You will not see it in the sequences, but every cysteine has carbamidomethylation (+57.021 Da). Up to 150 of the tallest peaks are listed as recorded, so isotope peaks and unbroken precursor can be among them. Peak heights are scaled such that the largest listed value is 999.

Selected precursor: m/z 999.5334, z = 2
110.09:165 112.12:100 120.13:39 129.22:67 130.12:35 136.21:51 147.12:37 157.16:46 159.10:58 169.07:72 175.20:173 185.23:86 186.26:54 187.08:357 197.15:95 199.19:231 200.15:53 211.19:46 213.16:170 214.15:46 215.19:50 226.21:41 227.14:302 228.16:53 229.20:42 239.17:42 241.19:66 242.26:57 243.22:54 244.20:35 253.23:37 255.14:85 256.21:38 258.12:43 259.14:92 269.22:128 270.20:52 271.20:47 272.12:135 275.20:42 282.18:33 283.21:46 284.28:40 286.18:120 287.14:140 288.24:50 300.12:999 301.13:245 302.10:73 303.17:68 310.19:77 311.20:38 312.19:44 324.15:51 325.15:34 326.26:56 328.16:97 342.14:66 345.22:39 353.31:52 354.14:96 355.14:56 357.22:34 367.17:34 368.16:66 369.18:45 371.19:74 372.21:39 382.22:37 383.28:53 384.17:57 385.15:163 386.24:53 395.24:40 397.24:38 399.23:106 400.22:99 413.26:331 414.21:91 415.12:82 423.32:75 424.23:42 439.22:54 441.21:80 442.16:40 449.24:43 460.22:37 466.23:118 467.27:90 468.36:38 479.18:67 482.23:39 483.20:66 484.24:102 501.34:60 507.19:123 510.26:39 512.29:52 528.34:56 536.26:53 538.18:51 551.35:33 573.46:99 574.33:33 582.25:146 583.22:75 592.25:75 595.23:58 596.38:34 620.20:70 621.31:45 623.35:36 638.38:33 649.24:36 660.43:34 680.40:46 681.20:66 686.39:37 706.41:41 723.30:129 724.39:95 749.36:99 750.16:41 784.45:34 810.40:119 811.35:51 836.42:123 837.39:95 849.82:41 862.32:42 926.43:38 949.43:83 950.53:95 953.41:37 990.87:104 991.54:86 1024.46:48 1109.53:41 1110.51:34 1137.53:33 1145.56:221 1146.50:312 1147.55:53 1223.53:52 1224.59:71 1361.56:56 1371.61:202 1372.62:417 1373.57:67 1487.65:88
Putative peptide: GELLVDPEPVLIQEYQR
Conf.: 0.65
Other candidates: GELLVDPEPVLLQEYQR - 0.35
I/L variants: identical fragment masses.
Measured neutral mass: 1997.052 Da
Labelled peaks for the leading candidate:
- b3, 300.12
- b2, 187.08
- b4, 413.26
- y9, 1145.56
- y11, 1371.61
- y1, 175.20
- a4, 385.15
- a3, 272.12
- y5, 723.30
- y6, 836.42
- y2-NH3, 286.18
- y3, 466.23
- a5, 484.24
- y9²⁺, 573.46
- b9, 950.53
- b7, 724.39
- b4 13C, 414.21
- y7, 949.43
- b2-H2O, 169.07
- y2, 303.17
- y4, 595.23
- a2, 159.10
- b5, 512.29
- y3-NH3, 449.24
- b7-H2O, 706.41
- b4-H2O, 395.24
- b3-H2O, 282.18

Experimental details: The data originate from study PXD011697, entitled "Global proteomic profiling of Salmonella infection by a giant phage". The sample was obtained from Salmonella phage SPN3US. Sample details: material: cells; medium: M9CA medium with glucose. Enzyme used for proteolysis: trypsin. MS used: Orbitrap Fusion Lumos. MS2 resolution: low (0.5 m/z tolerance).